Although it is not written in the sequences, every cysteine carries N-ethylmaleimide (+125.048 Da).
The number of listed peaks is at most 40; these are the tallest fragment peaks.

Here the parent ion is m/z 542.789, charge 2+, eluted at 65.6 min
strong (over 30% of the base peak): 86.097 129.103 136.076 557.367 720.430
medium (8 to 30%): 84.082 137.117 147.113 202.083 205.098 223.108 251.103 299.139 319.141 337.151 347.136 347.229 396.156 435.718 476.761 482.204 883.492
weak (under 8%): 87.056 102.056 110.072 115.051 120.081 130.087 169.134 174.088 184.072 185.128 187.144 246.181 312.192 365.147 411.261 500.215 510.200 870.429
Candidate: GGSYYPITVK, confident
Modified residues: none | Elemental formula: C51H77N11O15 | Calculated mass: 1083.5601 Da | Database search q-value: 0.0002 | Protein: Probable methylcrotonoyl-CoA carboxylase beta chain, mitochondrial (Mccc2, Q9V9A7) | Location: 141-150 | Precursor neutral mass: 1083.563 Da
What each peak is: 84.082 is imm. K-NH3 | 86.097 is imm. L/I | 87.056 is a2 | 115.051 is b2 | 129.103 is y1-H2O | 130.087 is y1-NH3 | 136.076 is imm. Y | 147.113 is y1 | 174.088 is a3 | 184.072 is b3-H2O | 202.083 is b3 | 223.108 is int(SY-CO) | 246.181 is y2 | 251.103 is int(SY) | 312.192 is int(PIT) | 337.151 is a4 | 347.136 is b4-H2O | 347.229 is y3 | 365.147 is b4 | 411.261 is int(PITV) | 476.761 is y8-H2O²⁺ | 510.200 is b5-H2O | 557.367 is y5 | 720.430 is y6 | 883.492 is y7

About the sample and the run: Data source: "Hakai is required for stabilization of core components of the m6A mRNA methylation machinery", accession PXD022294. Sample from Drosophila melanogaster. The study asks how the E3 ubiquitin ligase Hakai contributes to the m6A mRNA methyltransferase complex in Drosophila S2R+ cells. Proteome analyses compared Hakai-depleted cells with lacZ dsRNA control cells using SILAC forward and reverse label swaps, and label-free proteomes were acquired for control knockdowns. For digestion, trypsin was used. Fragmentation: HCD; instrument: Q Exactive Plus.